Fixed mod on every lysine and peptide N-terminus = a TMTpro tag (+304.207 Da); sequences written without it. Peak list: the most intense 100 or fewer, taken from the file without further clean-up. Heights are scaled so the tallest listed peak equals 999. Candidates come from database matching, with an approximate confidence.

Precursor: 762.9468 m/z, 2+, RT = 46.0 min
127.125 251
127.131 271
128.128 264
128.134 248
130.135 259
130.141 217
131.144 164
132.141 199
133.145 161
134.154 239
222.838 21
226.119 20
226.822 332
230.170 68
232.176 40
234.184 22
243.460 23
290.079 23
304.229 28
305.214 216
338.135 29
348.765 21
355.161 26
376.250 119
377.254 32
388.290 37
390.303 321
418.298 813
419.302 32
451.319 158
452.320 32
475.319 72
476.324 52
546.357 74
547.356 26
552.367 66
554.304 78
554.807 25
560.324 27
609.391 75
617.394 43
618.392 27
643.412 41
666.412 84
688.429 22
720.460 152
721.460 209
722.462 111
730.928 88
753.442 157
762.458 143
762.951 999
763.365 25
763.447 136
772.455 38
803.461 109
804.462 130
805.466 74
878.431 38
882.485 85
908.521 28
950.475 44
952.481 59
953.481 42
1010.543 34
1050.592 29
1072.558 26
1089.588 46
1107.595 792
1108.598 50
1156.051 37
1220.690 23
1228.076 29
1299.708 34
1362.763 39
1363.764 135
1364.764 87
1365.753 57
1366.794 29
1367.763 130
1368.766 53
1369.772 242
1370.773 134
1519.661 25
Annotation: 451.319 y1 | 552.367 y2 | 609.391 y3 | 666.412 y4 | 753.442 y5 | 882.485 y6 | 1010.543 y7 | 1107.595 y8 | 554.304 y8(2+) | 418.298 b1 | 643.412 b3 | 772.455 b4 | 1089.588 y8-18 | 390.303 a1 | 762.951 precursor(2+) | 226.119 int PQ | 355.161 int PQE | 305.214 whole tag | 127.125 tag reporter | 127.131 tag reporter | 128.128 tag reporter | 128.134 tag reporter | 130.135 tag reporter | 130.141 tag reporter | 131.144 tag reporter | 132.141 tag reporter | 133.145 tag reporter | 134.154 tag reporter | 419.302 b1 iso1 | 452.320 y1 iso1 | 554.807 y8(2+) iso1 | 763.447 precursor(2+) iso1 | 1108.598 y8 iso1
Sequence: IPQESGGTK
Certainty: 99%
Modifications: only the fixed ones
Bond coverage: 8 of 8
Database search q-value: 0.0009
Likely co-fragmented peptide: AVAAADPATK (2+), giving 475.319 b2 | 546.357 b3 | 617.394 b4 | 688.429 b5 | 720.460 y4 | 803.461 b6

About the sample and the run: Protease used: trypsin. Instrument: Orbitrap Fusion Lumos.